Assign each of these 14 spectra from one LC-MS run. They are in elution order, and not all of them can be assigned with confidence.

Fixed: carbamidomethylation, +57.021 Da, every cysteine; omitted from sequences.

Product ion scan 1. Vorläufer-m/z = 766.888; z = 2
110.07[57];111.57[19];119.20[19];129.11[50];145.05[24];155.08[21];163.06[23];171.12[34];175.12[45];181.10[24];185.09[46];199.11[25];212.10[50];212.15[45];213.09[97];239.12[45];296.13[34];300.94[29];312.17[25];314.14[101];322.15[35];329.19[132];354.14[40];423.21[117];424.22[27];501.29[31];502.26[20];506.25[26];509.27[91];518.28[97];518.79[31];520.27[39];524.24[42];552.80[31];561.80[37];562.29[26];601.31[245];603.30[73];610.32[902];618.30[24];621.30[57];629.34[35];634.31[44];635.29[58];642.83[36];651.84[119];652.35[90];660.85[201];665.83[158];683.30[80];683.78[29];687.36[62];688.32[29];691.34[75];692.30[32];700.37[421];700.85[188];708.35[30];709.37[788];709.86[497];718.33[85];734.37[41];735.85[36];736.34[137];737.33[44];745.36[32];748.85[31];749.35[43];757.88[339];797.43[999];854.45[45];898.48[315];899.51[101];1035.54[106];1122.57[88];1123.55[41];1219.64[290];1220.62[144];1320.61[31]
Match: DPTPSHTPAGAATPGR
Reliability: 99%
Explained intensity: 71%
Annotated peaks: 110.07: immonium H; 155.08: internal-PG; 171.12: internal-PT-28; 175.12: y1; 185.09: a2; 199.11: internal-PT; 213.09: b2; 239.12: internal-HT; 296.13: b3-18; 312.17: y3-17; 314.14: b3; 322.15: internal-PSH; 329.19: y3; 501.29: y5; 509.27: y11-18^2; 518.28: y11^2; 561.80: y12^2; 601.31: y13-18^2; 610.32: y13^2; 621.30: internal-PTPSHT; 629.34: y7; 635.29: b6; 651.84: y14-18^2; 660.85: y14^2; 700.37: y8; 700.85: y15-17^2; 709.37: y15^2; 718.33: b7-18; 736.34: b7; 757.88: precursor-18^2; 797.43: y9; 898.48: y10; 1035.54: y11; 1122.57: y12; 1219.64: y13

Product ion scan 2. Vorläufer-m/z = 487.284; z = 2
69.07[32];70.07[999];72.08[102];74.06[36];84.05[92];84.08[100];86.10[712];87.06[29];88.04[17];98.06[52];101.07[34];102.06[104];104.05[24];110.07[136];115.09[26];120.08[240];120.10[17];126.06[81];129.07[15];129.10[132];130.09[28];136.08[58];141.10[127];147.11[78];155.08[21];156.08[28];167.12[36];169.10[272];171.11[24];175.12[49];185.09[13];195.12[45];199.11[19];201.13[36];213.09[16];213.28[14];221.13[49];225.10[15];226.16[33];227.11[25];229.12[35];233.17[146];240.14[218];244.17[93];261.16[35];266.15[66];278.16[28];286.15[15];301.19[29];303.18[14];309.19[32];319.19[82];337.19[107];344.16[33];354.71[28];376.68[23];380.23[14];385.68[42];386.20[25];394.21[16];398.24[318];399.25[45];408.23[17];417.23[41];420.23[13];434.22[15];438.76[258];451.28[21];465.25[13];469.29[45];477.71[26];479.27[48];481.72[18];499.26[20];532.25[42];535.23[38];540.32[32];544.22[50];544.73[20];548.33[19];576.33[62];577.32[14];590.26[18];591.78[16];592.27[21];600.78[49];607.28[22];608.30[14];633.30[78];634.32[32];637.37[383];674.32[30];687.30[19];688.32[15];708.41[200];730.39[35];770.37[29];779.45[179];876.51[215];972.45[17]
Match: PPAAPAAPGPK
Reliability: 99%
Explained intensity: 57%
Annotated peaks: 70.07: immonium P; 84.08: immonium K-17; 129.10: y1-18; 130.09: y1-17; 141.10: internal-PA-28; 147.11: y1; 155.08: internal-PG; 167.12: a2; 169.10: internal-PA; 195.12: b2; 226.16: y2-18; 240.14: internal-PAA; 244.17: y2; 266.15: b3; 301.19: y3; 309.19: a4; 319.19: y7^2; 337.19: b4; 354.71: y8^2; 380.23: y4-18; 394.21: internal-PAAPG; 398.24: y4; 438.76: y10^2; 469.29: y5; 479.27: internal-PAAPAA; 540.32: y6; 548.33: a7; 576.33: b7; 637.37: y7; 708.41: y8; 730.39: b9; 779.45: y9; 876.51: y10

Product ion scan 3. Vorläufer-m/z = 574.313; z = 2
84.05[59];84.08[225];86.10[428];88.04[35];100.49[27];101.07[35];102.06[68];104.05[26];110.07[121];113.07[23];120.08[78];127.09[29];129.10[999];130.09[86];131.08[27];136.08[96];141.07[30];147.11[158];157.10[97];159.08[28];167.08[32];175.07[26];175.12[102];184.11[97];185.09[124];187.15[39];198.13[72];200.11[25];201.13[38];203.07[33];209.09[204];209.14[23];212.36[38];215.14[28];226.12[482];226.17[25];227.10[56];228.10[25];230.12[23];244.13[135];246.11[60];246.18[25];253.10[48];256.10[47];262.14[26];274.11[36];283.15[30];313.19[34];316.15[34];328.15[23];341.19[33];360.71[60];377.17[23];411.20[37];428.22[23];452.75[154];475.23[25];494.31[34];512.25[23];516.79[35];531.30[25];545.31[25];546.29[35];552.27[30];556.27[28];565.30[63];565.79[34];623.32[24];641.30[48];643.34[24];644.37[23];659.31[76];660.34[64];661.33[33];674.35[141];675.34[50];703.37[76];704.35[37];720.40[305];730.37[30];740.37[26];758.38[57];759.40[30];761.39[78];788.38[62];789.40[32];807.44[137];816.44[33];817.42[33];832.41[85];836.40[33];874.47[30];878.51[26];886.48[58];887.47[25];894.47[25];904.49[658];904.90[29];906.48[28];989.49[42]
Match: DKPSPETFVK
Reliability: 99%
Explained intensity: 55%
Annotated peaks: 84.05: immonium E-18; 84.08: immonium K-17; 88.04: a1; 102.06: immonium E; 120.08: immonium F; 129.10: y1-18; 130.09: y1-17; 147.11: y1; 226.12: b2-18; 227.10: b2-17; 244.13: b2; 246.18: y2; 313.19: a3; 328.15: internal-PET; 341.19: b3; 360.71: y6^2; 411.20: b4-17; 428.22: b4; 452.75: y8^2; 475.23: internal-PETF; 494.31: y4; 512.25: internal-PSPET; 516.79: y9^2; 565.30: precursor-18^2; 565.79: precursor-17^2; 659.31: internal-PSPETF; 703.37: y6-17; 720.40: y6; 807.44: y7; 886.48: y8-18; 887.47: y8-17; 904.49: y8

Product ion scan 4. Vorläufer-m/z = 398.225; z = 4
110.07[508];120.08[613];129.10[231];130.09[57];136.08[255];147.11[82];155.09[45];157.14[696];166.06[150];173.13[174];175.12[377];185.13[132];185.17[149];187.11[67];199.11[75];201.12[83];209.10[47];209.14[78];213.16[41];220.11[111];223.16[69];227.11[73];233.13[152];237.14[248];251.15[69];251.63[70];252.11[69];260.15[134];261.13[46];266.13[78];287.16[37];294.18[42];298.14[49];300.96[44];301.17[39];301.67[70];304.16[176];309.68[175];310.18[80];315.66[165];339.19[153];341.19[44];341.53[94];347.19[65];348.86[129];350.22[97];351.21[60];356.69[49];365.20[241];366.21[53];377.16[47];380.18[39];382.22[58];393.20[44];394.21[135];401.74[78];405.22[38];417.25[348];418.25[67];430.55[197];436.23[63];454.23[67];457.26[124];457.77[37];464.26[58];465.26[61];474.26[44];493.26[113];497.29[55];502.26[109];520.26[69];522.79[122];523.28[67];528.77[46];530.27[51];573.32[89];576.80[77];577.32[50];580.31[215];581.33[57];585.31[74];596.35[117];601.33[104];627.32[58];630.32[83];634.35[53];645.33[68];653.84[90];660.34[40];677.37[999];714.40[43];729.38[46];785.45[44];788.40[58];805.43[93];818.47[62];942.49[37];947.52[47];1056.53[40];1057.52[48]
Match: AIVHINHQPYLER
Reliability: 99%
Explained intensity: 54%
Annotated peaks: 110.07: immonium H; 136.08: immonium Y; 157.14: a2; 175.12: y1; 185.13: b2; 185.17: internal-IV-28; 209.14: internal-VH-28; 213.16: internal-IV; 223.16: internal-HI-28; 233.13: internal-PY-28; 237.14: internal-VH; 251.15: internal-HI; 261.13: internal-PY; 266.13: internal-HQ; 304.16: y2; 339.19: y5^2; 350.22: internal-IVH; 365.20: internal-HIN; 394.21: y6-18^2; 417.25: y3; 436.23: y10^3; 457.26: b8^2; 502.26: internal-HINH; 520.26: y8-17^2; 528.77: y8^2; 576.80: y9-17^2; 580.31: y4; 585.31: y9^2; 645.33: y10-17^2; 653.84: y10^2; 660.34: y5-17; 677.37: y5; 785.45: b7; 788.40: y6-17; 805.43: y6; 942.49: y7; 1056.53: y8

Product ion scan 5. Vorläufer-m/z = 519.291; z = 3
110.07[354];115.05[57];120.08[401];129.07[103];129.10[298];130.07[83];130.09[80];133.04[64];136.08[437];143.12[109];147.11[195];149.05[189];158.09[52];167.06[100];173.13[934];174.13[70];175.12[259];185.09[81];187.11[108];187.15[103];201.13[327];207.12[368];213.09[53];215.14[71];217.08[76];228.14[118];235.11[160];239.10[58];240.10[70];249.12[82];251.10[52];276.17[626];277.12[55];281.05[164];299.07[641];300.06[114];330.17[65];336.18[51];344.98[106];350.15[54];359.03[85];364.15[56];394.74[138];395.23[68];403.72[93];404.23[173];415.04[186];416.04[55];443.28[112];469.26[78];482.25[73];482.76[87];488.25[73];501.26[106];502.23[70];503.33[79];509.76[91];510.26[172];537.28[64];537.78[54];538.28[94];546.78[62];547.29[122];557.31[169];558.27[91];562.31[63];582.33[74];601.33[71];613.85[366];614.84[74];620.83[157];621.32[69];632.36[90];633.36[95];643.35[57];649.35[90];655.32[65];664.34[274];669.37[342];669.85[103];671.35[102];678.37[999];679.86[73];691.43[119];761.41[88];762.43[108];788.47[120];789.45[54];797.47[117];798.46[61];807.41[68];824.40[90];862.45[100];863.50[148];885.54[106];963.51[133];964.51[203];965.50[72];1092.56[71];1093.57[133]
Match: SLELCRPVLQQGR
Reliability: 99%
Explained intensity: 27%
Annotated peaks: 133.04: immonium C(cam); 158.09: y1-17; 173.13: a2; 174.13: a2+i; 175.12: y1; 201.13: b2; 330.17: b3; 469.26: b8-18^2; 488.25: y4; 557.31: y9^2; 613.85: y10^2; 669.37: y11-18^2; 669.85: y11-17^2; 678.37: y11^2; 797.47: y7

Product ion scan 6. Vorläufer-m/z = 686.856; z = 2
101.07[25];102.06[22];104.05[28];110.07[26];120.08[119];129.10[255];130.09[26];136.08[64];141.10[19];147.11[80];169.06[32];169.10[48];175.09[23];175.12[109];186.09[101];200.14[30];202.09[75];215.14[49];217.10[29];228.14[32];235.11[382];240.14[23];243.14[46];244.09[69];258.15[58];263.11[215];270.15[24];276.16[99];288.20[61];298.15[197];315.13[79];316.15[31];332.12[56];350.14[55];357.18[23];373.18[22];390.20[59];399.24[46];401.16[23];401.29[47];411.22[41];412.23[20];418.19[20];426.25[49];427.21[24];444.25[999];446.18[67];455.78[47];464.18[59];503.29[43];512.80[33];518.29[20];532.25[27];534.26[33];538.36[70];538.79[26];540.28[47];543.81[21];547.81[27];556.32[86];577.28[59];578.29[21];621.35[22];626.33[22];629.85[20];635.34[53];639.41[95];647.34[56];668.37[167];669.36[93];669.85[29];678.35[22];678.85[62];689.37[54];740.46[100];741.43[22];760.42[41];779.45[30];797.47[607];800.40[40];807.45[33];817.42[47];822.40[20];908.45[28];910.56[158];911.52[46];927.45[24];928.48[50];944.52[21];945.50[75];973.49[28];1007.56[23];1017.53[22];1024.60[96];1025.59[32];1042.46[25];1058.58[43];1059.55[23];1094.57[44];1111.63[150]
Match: ANELQQWINEK
Reliability: 90%
Explained intensity: 17%
Annotated peaks: 101.07: immonium Q; 102.06: immonium E; 129.10: y1-18; 130.09: y1-17; 147.11: y1; 169.06: b2-17; 186.09: b2; 258.15: y2-18; 276.16: y2; 315.13: b3; 390.20: y3; 503.29: y4; 678.35: precursor-17^2; 689.37: y5; 800.40: y6-17; 817.42: y6; 927.45: y7-18; 928.48: y7-17; 945.50: y7; 1058.58: y8

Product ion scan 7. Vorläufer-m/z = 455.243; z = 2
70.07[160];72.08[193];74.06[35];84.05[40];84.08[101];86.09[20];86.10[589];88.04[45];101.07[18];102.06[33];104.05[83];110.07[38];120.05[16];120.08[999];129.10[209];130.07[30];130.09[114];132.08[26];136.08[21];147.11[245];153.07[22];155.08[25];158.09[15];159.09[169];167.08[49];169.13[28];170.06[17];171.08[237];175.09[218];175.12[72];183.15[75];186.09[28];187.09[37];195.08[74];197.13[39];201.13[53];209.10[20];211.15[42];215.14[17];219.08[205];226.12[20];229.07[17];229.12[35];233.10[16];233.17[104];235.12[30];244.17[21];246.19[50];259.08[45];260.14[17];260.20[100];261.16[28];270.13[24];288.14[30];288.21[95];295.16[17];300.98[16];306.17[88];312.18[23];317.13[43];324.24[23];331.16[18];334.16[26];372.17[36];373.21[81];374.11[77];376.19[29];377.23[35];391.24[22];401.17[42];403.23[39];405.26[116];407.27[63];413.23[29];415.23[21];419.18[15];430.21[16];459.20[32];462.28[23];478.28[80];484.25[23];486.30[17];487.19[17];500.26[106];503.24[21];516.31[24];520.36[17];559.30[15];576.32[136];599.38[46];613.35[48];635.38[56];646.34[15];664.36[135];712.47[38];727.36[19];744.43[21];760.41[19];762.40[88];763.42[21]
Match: FWNAMLK
Reliability: 95%
Explained intensity: 44%
Annotated peaks: 84.08: immonium K-17; 86.10: immonium L/I; 104.05: immonium M; 120.08: immonium F; 129.10: y1-18; 130.09: y1-17; 147.11: y1; 159.09: immonium W; 260.20: y2; 306.17: a2; 317.13: internal-NAM; 334.16: b2; 372.17: internal-WNA; 391.24: y3; 430.21: internal-NAML; 462.28: y4; 559.30: y5-17; 576.32: y5; 762.40: y6

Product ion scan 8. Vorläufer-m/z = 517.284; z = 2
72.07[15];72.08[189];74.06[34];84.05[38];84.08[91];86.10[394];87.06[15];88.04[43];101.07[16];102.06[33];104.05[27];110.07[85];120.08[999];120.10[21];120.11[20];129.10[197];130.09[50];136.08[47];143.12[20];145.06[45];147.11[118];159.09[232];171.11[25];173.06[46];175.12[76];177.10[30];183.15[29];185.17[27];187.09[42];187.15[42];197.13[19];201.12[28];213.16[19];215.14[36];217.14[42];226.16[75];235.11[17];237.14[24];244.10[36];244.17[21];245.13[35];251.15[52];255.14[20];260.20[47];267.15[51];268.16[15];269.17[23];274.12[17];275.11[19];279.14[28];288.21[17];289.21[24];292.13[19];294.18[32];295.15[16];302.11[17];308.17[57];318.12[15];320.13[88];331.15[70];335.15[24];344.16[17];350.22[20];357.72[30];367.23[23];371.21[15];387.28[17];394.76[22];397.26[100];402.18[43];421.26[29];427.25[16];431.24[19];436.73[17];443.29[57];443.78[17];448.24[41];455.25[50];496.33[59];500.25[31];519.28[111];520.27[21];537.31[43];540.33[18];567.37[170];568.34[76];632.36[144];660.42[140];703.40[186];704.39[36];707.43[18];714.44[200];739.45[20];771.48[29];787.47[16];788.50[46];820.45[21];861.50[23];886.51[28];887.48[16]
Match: DGFFAVHLK
Reliability: 99%
Explained intensity: 54%
Annotated peaks: 72.08: immonium V; 84.08: immonium K-17; 86.10: immonium L/I; 88.04: a1; 110.07: immonium H; 120.08: immonium F; 129.10: y1-18; 130.09: y1-17; 143.12: internal-AV-28; 145.06: a2; 147.11: y1; 171.11: internal-AV; 173.06: b2; 237.14: internal-VH; 251.15: internal-HL; 260.20: y2; 267.15: internal-FF-28; 292.13: a3; 295.15: internal-FF; 308.17: internal-AVH; 320.13: b3; 357.72: y6^2; 397.26: y3; 421.26: internal-AVHL; 496.33: y4; 567.37: y5; 714.44: y6; 861.50: y7

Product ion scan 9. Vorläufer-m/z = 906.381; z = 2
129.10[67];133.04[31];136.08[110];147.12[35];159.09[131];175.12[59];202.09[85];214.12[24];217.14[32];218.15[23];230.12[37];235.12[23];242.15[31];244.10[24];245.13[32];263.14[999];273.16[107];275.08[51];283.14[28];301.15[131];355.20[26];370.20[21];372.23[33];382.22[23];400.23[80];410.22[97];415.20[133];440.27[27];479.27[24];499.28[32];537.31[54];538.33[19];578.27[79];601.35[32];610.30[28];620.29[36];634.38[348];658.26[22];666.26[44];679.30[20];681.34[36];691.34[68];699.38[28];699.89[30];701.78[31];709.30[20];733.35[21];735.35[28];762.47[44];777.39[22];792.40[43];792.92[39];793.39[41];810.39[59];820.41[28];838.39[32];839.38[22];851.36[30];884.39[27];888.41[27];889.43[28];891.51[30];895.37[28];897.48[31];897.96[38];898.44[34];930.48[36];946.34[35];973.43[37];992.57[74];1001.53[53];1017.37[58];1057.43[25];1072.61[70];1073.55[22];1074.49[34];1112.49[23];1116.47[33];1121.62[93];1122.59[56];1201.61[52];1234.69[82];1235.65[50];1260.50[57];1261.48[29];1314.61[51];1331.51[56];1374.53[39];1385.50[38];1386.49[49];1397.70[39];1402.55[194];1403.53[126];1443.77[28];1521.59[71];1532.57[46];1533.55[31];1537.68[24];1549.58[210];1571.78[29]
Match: CNYNCPHANEAAFPF
Reliability: 75%
Annotated peaks: 133.04: a1; 136.08: immonium Y; 263.14: y2; 275.08: b2; 410.22: y3; 666.26: b11^2; 679.30: y12-17^2; 681.34: y6; 701.78: b12^2; 946.34: b7; 1017.37: b8; 1331.51: b11; 1385.50: b12-17; 1402.55: b12; 1532.57: b13-17; 1537.68: y13

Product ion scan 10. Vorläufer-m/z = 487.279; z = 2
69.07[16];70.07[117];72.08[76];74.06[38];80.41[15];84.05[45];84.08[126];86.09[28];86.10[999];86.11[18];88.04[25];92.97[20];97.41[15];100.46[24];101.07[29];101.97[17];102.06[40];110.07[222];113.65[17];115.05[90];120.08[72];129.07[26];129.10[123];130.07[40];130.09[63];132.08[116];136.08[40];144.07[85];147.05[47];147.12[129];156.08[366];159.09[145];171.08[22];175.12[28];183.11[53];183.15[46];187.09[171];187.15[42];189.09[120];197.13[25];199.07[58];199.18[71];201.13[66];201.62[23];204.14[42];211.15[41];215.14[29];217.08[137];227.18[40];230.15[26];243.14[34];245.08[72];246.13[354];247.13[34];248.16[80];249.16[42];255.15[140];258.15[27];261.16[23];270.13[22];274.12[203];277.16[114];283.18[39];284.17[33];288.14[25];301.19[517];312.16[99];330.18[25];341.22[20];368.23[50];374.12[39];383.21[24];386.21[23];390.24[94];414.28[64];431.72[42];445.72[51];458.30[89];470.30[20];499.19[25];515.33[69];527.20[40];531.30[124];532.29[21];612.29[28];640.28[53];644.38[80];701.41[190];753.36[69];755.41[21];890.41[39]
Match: DTIIYLVH
Reliability: 99%
Explained intensity: 35%
Annotated peaks: 72.08: immonium V; 74.06: immonium T; 86.10: immonium L/I; 88.04: a1; 110.07: immonium H; 136.08: immonium Y; 156.08: y1; 189.09: a2; 199.07: b2-18; 217.08: b2; 255.15: y2; 368.23: y3; 390.24: internal-IIY; 531.30: y4; 644.38: y5

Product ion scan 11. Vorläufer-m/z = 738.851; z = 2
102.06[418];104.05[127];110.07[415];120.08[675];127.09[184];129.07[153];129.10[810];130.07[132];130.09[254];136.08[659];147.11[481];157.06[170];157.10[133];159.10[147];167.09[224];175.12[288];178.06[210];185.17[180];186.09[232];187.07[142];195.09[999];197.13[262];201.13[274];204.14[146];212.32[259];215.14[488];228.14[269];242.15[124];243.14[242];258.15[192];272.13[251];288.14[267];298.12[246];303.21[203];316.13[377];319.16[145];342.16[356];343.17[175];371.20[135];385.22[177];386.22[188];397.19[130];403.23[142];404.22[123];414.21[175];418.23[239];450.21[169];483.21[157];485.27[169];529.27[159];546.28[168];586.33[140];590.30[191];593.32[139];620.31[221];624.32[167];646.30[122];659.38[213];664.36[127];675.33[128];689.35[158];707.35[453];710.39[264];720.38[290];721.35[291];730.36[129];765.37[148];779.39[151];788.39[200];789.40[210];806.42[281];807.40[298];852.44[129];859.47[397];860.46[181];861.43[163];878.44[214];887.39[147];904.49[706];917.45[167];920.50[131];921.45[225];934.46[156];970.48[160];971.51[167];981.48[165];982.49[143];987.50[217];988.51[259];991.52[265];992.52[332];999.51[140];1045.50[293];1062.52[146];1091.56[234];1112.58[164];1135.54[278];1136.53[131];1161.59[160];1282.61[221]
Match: GHFWEMVWEQK
Reliability: 98%
Explained intensity: 25%
Annotated peaks: 102.06: immonium E; 104.05: immonium M; 110.07: immonium H; 120.08: immonium F; 129.10: y1-18; 130.09: y1-17; 147.11: y1; 167.09: a2; 195.09: b2; 258.15: y2-17; 342.16: b3; 404.22: y3; 590.30: y4; 689.35: y5; 887.39: b7; 1135.54: y8; 1282.61: y9

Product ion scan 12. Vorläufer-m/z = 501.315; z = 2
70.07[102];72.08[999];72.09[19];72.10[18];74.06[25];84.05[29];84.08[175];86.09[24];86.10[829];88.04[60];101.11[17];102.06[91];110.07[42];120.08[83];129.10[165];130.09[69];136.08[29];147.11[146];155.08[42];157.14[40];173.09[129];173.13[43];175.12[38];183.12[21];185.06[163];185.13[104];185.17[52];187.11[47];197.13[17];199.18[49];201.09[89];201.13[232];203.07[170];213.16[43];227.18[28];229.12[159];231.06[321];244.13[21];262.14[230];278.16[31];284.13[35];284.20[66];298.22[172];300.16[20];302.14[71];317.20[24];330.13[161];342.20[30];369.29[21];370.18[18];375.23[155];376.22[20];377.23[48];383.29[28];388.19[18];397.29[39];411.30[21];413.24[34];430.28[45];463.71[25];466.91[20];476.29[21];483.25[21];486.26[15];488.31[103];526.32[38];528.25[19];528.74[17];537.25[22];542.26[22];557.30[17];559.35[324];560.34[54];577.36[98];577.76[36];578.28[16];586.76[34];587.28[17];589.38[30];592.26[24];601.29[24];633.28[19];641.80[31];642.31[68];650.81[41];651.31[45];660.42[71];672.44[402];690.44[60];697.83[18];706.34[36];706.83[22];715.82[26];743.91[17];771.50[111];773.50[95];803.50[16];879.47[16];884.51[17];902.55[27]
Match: VELALVVMK
Reliability: 98%
Explained intensity: 44%
Annotated peaks: 72.08: immonium V; 84.05: immonium E-18; 84.08: immonium K-17; 86.10: immonium L/I; 101.11: immonium K; 102.06: immonium E; 129.10: y1-18; 130.09: y1-17; 147.11: y1; 201.13: a2; 229.12: b2; 278.16: y2; 298.22: internal-LAL; 342.20: b3; 377.23: y3; 397.29: internal-LALV; 413.24: b4; 476.29: y4; 526.32: b5; 589.38: y5; 660.42: y6; 773.50: y7; 884.51: y8-18; 902.55: y8

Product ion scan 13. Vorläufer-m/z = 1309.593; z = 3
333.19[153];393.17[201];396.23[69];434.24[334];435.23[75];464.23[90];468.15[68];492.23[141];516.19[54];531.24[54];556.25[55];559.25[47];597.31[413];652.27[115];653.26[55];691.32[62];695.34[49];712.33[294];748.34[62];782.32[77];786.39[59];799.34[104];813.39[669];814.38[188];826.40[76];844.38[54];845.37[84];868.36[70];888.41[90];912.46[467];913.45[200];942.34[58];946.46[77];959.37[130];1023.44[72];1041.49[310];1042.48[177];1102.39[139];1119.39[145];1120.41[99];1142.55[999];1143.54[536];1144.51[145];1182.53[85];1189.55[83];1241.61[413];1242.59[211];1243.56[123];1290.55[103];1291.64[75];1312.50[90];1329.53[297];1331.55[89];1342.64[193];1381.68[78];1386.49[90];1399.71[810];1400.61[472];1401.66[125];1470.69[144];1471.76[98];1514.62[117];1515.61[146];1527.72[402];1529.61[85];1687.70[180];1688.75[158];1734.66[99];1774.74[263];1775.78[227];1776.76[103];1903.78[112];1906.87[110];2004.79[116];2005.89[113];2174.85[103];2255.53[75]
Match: FMNVCFCCP[+15.9949]IGQGYGLTESCGAGTVTEVTDYTTGR at M+2
Reliability: 90%
Explained intensity: 54%
Annotated peaks: 333.19: y3; 393.17: b3; 434.24: y4; 435.23: internal-YGLT; 492.23: b4; 597.31: y5; 652.27: b5; 712.33: y6; 782.32: b6-17; 799.34: b6; 813.39: y7; 844.38: y16^2; 912.46: y8; 942.34: b7-17; 959.37: b7; 1041.49: y9; 1102.39: b8-17; 1119.39: b8; 1142.55: y10; 1189.55: y23-17^2; 1241.61: y11; 1342.64: y12; 1381.68: y13-18; 1399.71: y13; 1470.69: y14; 1527.72: y15; 1903.78: b16-17; 2004.79: b17-17

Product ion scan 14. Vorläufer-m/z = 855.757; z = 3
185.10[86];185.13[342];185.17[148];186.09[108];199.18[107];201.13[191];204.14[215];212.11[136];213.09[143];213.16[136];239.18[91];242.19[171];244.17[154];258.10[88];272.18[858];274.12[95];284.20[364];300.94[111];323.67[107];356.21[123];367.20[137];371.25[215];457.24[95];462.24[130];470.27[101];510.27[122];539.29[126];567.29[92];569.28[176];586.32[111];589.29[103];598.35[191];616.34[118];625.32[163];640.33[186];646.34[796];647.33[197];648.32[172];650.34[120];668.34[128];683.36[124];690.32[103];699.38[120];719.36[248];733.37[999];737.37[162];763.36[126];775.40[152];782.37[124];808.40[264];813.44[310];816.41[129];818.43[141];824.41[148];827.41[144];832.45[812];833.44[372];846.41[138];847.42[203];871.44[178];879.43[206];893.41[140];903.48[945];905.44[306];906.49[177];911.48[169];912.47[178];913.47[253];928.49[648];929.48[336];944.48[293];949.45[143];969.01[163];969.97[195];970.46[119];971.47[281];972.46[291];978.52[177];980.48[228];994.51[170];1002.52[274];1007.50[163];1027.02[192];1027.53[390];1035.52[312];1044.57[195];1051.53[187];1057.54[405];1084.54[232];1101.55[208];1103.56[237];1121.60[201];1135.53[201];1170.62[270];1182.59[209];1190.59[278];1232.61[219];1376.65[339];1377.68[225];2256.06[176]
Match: ALVIGGEACMWGEYVDN[+0.9840]TNLVPR
Reliability: 25%
Alternatives: ALVIGGEACMWGEYVDNTN[+0.9840]LVPR [25%]; ALVIGGEACMWGEYVDNTNLVPR at M+1 [5%]
Annotated peaks, assuming the first: 185.13: b2; 272.18: y2; 284.20: b3; 371.25: y3; 871.44: b9; 911.48: y8-18; 912.47: y8-17; 929.48: y8; 1377.68: y12

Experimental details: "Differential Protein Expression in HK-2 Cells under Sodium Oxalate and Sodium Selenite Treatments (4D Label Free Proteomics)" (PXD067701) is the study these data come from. Sample origin: Homo sapiens. The sample: strain: HK-2; material: cells; treatment: sodium oxalate. Proteins were proteolysed with trypsin. Mass spectrometer Q Exactive, fragmentation HCD.